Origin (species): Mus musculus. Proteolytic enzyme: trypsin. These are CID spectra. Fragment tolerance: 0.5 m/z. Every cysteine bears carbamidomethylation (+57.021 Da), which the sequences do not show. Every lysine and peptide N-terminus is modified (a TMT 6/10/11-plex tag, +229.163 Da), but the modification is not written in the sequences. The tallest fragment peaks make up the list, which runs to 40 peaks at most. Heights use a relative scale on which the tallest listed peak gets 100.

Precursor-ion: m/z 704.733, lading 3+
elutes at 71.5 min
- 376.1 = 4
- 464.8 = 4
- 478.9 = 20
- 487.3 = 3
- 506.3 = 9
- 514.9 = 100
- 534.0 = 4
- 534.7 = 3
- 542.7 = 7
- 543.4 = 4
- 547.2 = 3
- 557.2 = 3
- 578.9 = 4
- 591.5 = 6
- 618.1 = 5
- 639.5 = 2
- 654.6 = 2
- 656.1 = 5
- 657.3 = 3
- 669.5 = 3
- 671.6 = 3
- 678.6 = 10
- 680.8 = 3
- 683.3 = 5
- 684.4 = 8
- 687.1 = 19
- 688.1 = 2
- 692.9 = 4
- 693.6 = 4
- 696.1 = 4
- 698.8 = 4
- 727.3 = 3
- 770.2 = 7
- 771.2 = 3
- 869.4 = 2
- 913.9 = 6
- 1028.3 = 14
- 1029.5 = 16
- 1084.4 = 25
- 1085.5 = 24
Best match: TIIVNWQPPSEANGK
Estimated confidence: 99%
Mods: only the fixed ones
Elemental formula: C90[13C]8H156N22[15N]2O27
Source protein: Neogenin (Neo1, P97798)
Location: 1003-1017
Species: Mus musculus
Precursor neutral mass: 2111.177 Da
Residues the ladder does not order: T1-I3, V4-N5, P8-S10, N13-G14
Peak annotations: 376.1 y1 +K; 547.2 y3 +NG; 618.1 y4 +A; 1028.3 y8; 514.9 y8^2+; 578.9 y9^2+ +Q; 671.6 y10^2+ +W; 557.2 b3 +TII; 770.2 b5 +VN; 478.9 b6^2+ +W; 1084.4 b7 +Q; 542.7 b7^2+; 683.3 b10^2+ +PPS; 506.3 y8-NH3^2+; 771.2 b5 isotope